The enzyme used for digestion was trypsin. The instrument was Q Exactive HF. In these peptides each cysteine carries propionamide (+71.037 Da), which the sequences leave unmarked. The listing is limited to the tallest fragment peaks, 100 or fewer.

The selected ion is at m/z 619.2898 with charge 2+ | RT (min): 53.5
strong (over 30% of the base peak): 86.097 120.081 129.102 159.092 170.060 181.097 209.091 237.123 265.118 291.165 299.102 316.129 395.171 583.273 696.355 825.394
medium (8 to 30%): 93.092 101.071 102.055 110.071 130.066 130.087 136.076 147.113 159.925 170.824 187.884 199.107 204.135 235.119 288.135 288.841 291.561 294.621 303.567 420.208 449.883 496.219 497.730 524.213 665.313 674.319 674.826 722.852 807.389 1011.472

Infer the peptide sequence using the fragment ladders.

Charge 2+ and m/z 619.2898 put the neutral mass of the precursor at 1236.565 Da.

For the y series, read from the C-terminus and start from water plus a proton (19.018):
y1 147.113: +128.095 = K
y2 204.135: +57.022 = G
y3 291.165: +87.030 = S
y4 420.208: +129.043 = E
y5 583.273: +163.065 = Y
y6 696.355: +113.082 = L/I
y7 825.394: +129.039 = E
y8 1011.472: +186.078 = W
From the last y ion to the whole peptide (MH+): 226.10 = a gap that fits E + P (order open)

Together the steps give [226.10 Da]WELYESGK, with each open stretch written as its mass. L is written for L/I.

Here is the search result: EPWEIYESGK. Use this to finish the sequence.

EP weighs 226.095, for the gap of 226.10.
The peptide's calculated mass is 1236.566 Da.

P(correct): 99%
Ions assigned: immonium L/I 86.097 | a1 102.055 | y1-18 129.102 | y1-17 130.087 | immonium Y 136.076 | y1 147.113 | immonium W 159.092 | a2 199.107 | y2 204.135 | b2-18 209.091 | int WE-28 288.135 | y3 291.165 | int WE 316.129 | b3-18 395.171 | y4 420.208 | y8-17^2 497.730 | b4-18 524.213 | y5 583.273 | y6 696.355 | y7-18 807.389 | y7 825.394 | y8 1011.472